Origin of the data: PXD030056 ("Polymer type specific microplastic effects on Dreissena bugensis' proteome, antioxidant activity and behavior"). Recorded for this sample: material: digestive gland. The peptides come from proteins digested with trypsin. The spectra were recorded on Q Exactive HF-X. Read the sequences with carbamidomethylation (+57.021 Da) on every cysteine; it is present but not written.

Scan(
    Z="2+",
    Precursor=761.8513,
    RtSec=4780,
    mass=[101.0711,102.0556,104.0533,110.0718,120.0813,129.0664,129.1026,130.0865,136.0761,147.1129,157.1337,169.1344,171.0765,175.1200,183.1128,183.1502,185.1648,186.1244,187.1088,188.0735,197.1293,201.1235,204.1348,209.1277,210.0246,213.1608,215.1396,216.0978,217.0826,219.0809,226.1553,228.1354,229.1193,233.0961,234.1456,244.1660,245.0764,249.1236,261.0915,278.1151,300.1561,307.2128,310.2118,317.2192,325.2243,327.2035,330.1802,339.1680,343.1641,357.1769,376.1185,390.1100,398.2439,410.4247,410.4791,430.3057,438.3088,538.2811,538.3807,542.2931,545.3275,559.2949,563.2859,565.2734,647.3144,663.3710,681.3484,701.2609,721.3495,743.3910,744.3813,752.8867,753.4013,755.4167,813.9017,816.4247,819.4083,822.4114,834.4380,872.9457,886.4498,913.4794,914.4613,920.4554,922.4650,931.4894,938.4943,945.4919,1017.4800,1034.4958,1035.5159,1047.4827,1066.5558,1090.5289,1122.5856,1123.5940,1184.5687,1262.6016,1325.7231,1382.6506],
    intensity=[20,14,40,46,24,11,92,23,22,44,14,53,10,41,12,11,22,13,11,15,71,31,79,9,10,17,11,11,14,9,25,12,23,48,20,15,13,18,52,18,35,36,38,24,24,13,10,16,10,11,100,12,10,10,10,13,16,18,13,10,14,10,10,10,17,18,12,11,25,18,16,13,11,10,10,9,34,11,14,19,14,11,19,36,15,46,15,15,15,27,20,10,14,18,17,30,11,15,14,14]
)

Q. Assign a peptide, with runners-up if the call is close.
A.
* MEDLNTCNDLIGK [90%]

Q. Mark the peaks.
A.
m/z 147.1129: y1
m/z 204.1348: y2
m/z 317.2192: y3
m/z 430.3057: y4
m/z 545.3275: y5
m/z 819.4083: y7
m/z 920.4554: y8
m/z 1034.4958: y9
m/z 1262.6016: y11
m/z 261.0915: b2
m/z 376.1185: b3
m/z 129.1026: y1-H2O
m/z 130.0865: y1-NH3
m/z 186.1244: y2-H2O
m/z 187.1088: y2-NH3
m/z 1017.4800: y9-NH3
m/z 233.0961: a2
m/z 343.1641: int(DLN)
m/z 390.1100: int(CND)
m/z 102.0556: imm. E
m/z 104.0533: imm. M
Probable second peptide in the scan: KPVLVTFIAQDHPIGTTNNSK (3+, m/z 760.75): b2 226.1553, y2 234.1456, b3 325.2243, b4 438.3088, y7 721.3495, y8 834.4380, y9 931.4894